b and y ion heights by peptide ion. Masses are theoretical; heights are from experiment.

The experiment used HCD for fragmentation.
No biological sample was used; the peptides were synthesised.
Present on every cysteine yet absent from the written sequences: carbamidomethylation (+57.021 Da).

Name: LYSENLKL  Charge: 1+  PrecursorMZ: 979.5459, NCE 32
260.197=999 [y2+]
277.155=490 [b2+]
364.187=310 [b3+]
373.281=240 [y3+]
487.324=519 [y4+]
607.272=879 [b5+]
616.366=150 [y5+]
703.398=460 [y6+]
720.356=819 [b6+]
848.451=240 [b7+]
866.462=450 [y7+]

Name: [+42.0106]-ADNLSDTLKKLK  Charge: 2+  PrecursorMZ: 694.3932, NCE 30
147.113=290 [y1+]
229.082=140 [b2+]
260.197=250 [y2+]
343.125=699 [b3+]
388.292=220 [y3+]
456.209=340 [b4+]
466.792=90 [y8++]
516.387=160 [y4+]
523.334=140 [y9++]
543.241=70 [b5+]
580.356=500 [y10++]
621.340=90 [b11++]
629.471=50 [y5+]
637.869=420 [y11++]
730.519=210 [y6+]
759.316=50 [b7+]
845.545=250 [y7+]
932.578=999 [y8+]
1045.662=230 [y9+]
1128.589=200 [b10+]
1159.704=50 [y10+]
1241.674=110 [b11+]

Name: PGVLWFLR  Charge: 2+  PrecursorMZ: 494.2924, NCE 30
155.081=649 [b2+]
175.119=120 [y1+]
254.150=609 [b3+]
288.203=50 [y2+]
367.234=140 [b4+]
367.721=10 [y5++]
435.271=240 [y3+]
553.313=40 [b5+]
621.351=789 [y4+]
700.382=20 [b6+]
734.435=879 [y5+]
833.503=330 [y6+]
890.525=999 [y7+]

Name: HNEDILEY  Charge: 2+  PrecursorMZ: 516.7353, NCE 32
182.081=989 [y1+]
252.109=230 [b2+]
311.124=30 [y2+]
381.152=100 [b3+]
496.179=569 [b4+]
609.263=999 [b5+]
722.347=460 [b6+]
851.389=210 [b7+]

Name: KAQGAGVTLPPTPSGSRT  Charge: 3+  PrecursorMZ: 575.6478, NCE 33
120.066=40 [y1+]
302.656=140 [y6++]
328.198=20 [b3+]
353.180=20 [y7++]
357.201=40 [b8++]
401.706=70 [y8++]
420.220=20 [y4+]
450.233=999 [y9++]
456.257=30 [b5+]
507.252=50 [y5+]
513.278=40 [b6+]
604.305=280 [y6+]
612.346=60 [b7+]
705.353=50 [y7+]
713.394=130 [b8+]
802.405=220 [y8+]
826.478=190 [b9+]
899.458=140 [y9+]

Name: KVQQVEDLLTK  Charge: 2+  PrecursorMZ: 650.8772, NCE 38
147.113=491 [y1+]
228.171=136 [b2+]
248.160=999 [y2+]
361.245=288 [y3+]
474.329=288 [y4+]
484.288=102 [b4+]
583.356=119 [b5+]
589.356=203 [y5+]
712.399=85 [b6+]
718.398=237 [y6+]
817.467=254 [y7+]
827.426=677 [b7+]
940.510=305 [b8+]
945.525=119 [y8+]
1053.594=51 [b9+]
1073.584=136 [y9+]
1172.652=119 [y10+]

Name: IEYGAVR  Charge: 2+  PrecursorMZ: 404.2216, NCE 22
175.119=30 [y1+]
243.134=460 [b2+]
274.187=20 [y2+]
283.158=50 [y5++]
345.224=20 [y3+]
402.246=180 [y4+]
406.197=20 [b3+]
565.309=999 [y5+]
694.352=230 [y6+]

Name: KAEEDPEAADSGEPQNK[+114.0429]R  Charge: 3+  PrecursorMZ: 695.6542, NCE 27
175.119=30 [y1+]
200.139=10 [b2+]
329.182=10 [b3+]
378.709=909 [y5++]
400.177=30 [b7++]
417.257=30 [y2+]
435.696=90 [b8++]
443.230=10 [y6++]
458.225=30 [b4+]
471.214=60 [b9++]
471.741=30 [y7++]
515.257=80 [y8++]
528.728=60 [b10++]
531.300=80 [y3+]
572.244=70 [b11++]
572.771=50 [y9++]
573.251=150 [b5+]
600.754=40 [b12++]
608.289=30 [y10++]
643.808=20 [y11++]
659.358=50 [y4+]
665.276=70 [b13++]
670.304=10 [b6+]
756.411=999 [y5+]
756.856=70 [y13++]
799.347=200 [b7+]
814.369=20 [y14++]
870.384=190 [b8+]
885.454=50 [y6+]
941.421=140 [b9+]
942.475=150 [y7+]
955.922=20 [b17++]
978.930=40 [y17++]
1029.507=90 [y8+]
1056.448=160 [b10+]
1143.480=50 [b11+]
1144.534=80 [y9+]
1200.501=100 [b12+]
1215.571=30 [y10+]
1329.544=220 [b13+]

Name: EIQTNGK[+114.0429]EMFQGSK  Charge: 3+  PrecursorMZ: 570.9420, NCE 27
147.113=110 [y1+]
210.116=20 [y4++]
234.145=70 [y2+]
243.134=140 [b2+]
283.650=60 [y5++]
291.166=370 [y3+]
349.171=90 [y6++]
371.193=80 [b3+]
419.225=300 [y4+]
472.240=20 [b4+]
534.761=150 [y8++]
563.271=380 [y9++]
566.293=829 [y5+]
620.293=240 [y10++]
670.817=849 [y11++]
697.334=789 [y6+]
734.846=360 [y12++]
826.376=999 [y7+]
1068.514=40 [y8+]
1125.536=120 [y9+]
1239.579=40 [y10+]

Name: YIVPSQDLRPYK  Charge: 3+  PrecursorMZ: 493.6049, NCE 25
147.113=10 [y1+]
277.155=310 [b2+]
338.711=30 [y5++]
376.223=40 [b3+]
407.229=10 [y3+]
460.253=10 [y7++]
503.769=30 [y8++]
552.296=999 [y9++]
601.830=729 [y10++]
658.372=40 [y11++]
676.414=30 [y5+]
791.441=20 [y6+]
919.500=20 [y7+]
1006.532=30 [y8+]
1103.584=10 [y9+]

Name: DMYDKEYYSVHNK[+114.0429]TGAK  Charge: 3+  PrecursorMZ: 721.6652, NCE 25
147.113=320 [y1+]
247.075=260 [b2+]
435.233=569 [y7++]
484.767=150 [y8++]
525.165=210 [b4+]
618.357=100 [y5+]
691.347=310 [y11++]
716.298=919 [b11++]
732.400=549 [y6+]
755.868=290 [y12++]
773.319=130 [b12++]
782.303=110 [b6+]
819.915=360 [y13++]
869.459=509 [y7+]
877.429=579 [y14++]
958.961=999 [y15++]
1008.941=180 [b16++]
1294.530=140 [b10+]